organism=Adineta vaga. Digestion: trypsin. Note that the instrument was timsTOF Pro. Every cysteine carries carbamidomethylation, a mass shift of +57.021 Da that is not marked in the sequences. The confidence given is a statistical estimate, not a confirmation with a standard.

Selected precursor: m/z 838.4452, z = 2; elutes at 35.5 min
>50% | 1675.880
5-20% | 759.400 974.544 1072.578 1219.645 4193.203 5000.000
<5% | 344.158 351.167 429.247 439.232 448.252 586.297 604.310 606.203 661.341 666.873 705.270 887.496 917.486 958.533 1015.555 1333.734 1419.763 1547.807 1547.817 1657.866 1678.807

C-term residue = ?
R, that is, arginine.

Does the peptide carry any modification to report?
None to report.

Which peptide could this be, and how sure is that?
GAGASIFGGAKPVDTTAR, 99%

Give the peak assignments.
{"b5": 344.158, "b6-H2O": 439.232, "y4": 448.252, "b7-H2O": 586.297, "b7": 604.310, "y13++": 666.873, "y7": 759.400, "y8": 887.496, "b11": 917.486, "y9": 958.533, "y10": 1015.555, "y11": 1072.578, "y12": 1219.645, "y14": 1419.763, "y16": 1547.817, "precursor": 1675.880}